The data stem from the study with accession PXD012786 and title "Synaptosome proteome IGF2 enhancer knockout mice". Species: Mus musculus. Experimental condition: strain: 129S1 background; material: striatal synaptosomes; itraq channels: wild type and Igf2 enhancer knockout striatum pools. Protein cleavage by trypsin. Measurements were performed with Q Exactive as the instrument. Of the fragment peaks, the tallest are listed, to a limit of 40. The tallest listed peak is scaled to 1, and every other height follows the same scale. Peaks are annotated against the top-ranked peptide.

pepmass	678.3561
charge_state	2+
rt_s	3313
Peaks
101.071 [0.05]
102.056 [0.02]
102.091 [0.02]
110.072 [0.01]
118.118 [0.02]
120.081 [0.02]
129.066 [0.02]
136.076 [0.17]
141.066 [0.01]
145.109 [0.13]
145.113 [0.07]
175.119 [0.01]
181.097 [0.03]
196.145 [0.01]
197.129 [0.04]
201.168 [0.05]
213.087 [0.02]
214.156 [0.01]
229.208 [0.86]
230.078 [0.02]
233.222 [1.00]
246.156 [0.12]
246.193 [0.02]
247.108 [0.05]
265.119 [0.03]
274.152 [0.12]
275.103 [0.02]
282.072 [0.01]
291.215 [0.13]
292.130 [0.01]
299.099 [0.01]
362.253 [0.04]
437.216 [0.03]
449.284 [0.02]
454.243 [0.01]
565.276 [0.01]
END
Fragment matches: 101.071 [imm. Q]; 102.056 [imm. E]; 136.076 [imm. Y]; 145.109 [intact tag]; 246.156 [a1]; 274.152 [b1]; 291.215 [y1]; 362.253 [y2]; 437.216 [b2]; 449.284 [y3]; 565.276 [b3]
Assignment: [+144.1021]-EYQLNDSAK[+144.1021] - 0.99
PTMs: an iTRAQ 4-plex tag on the N-terminus and an iTRAQ 4-plex tag on K9
Monoisotopic mass: 1354.6972 Da
Explained intensity: 26%
Protein: Guanine nucleotide-binding protein G(o) subunit alpha (Gnao1, P18872)
Residues: 146-154
Organism: Mus musculus